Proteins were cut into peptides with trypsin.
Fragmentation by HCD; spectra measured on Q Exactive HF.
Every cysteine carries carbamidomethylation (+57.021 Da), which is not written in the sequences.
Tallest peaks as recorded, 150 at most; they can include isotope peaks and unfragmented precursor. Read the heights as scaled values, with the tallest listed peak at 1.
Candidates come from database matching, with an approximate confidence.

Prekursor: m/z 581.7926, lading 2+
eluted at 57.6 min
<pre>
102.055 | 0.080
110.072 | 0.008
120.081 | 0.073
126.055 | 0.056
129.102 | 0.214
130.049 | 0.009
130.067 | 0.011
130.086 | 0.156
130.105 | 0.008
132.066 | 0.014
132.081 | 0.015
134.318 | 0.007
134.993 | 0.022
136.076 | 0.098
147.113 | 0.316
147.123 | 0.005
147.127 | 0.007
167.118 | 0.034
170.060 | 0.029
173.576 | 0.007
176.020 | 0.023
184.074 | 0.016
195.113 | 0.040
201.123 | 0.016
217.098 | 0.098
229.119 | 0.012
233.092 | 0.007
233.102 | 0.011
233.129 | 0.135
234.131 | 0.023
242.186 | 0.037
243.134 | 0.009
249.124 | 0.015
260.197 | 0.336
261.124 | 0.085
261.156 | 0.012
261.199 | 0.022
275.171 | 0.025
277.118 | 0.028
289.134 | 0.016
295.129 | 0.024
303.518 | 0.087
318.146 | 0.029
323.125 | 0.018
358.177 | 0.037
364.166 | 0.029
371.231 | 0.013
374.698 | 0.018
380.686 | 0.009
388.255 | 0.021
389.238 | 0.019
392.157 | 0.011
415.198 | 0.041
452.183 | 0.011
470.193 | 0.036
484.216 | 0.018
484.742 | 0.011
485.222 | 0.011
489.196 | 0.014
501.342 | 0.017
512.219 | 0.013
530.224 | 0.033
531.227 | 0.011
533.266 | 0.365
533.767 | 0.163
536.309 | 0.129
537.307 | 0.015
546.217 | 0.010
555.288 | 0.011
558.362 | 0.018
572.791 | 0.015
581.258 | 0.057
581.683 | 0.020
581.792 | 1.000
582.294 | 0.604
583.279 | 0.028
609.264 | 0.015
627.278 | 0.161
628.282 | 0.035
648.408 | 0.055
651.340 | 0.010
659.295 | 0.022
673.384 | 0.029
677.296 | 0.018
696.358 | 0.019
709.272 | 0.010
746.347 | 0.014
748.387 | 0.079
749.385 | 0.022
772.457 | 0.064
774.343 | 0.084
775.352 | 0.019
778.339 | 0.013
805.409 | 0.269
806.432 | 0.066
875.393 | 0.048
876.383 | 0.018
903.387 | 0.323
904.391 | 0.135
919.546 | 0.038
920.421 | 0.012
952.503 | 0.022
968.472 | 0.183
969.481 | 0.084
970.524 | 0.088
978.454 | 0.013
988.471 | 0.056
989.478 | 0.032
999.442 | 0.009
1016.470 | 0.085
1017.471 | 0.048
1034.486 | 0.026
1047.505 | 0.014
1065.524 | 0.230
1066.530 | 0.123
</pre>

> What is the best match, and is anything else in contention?
#1 PPYGPDFELK: 99%

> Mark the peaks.
147.113 y1, 260.197 y2, 389.238 y3, 536.309 y4, 651.340 y5, 748.387 y6, 374.698 y6^2, 805.409 y7, 968.472 y8, 484.742 y8^2, 1065.524 y9, 533.266 y9^2, 195.113 b2, 358.177 b3, 415.198 b4, 627.278 b6, 774.343 b7, 903.387 b8, 1016.470 b9, 129.102 y1-H2O, 130.086 y1-NH3, 242.186 y2-H2O, 371.231 y3-H2O, 1047.505 y9-H2O, 609.264 b6-H2O, 167.118 a2, 746.347 a7, 875.393 a8, 988.471 a9, 572.791 precursor-H2O^2, 581.792 precursor^2, 233.129 PY-CO internal, 243.134 EL internal, 249.124 FE-CO internal, 261.124 PY internal, 277.118 FE internal, 318.146 PYG internal, 489.196 PDFE internal, 530.224 PYGPD internal, 677.296 PYGPDF internal, 102.055 imm(E), 120.081 imm(F), 136.076 imm(Y), 234.131 PY-CO internal isotope, 261.199 y2 isotope, 531.227 PYGPD internal isotope, 533.767 y9^2 isotope, 582.294 precursor^2 isotope, 628.282 b6 isotope, 749.385 y6 isotope, 775.352 b7 isotope, 904.391 b8 isotope, 969.481 y8 isotope, 989.478 a9 isotope, 1017.471 b9 isotope, 1066.530 y9 isotope

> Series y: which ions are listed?
y1, y2, y3, y4, y5, y6, y7, y8 and y9.